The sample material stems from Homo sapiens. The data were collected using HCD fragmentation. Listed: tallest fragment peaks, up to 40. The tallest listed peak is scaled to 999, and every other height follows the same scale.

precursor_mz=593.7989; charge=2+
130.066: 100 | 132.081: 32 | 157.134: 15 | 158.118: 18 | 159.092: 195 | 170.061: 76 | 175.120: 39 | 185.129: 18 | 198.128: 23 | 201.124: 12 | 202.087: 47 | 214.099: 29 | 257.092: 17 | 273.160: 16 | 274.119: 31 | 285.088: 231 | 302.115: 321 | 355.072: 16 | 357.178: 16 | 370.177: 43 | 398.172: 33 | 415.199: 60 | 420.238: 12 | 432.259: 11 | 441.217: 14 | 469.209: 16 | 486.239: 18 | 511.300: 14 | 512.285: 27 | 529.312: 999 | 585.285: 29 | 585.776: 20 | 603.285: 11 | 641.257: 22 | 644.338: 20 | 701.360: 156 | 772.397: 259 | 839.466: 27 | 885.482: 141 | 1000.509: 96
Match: WDIAGDPGSIR
Posterior probability: 0.99
Other contenders: none
Protein's organism: Homo sapiens; Order not shown by the fragments: G8-I10
Explained peaks:
y5 529.31
b2 302.12
y8 772.40
W immonium 159.09
y7 701.36
y9 885.48
y10 1000.51
b3 415.20
y1 175.12
a2 274.12
precursor-NH3++ 585.29
y5-NH3 512.29
y6 644.34
b4 486.24
internal-IA 185.13
internal-DIAG 357.18
internal-IA-CO 157.13
y5-H2O 511.30
internal-SI 201.12
y4 432.26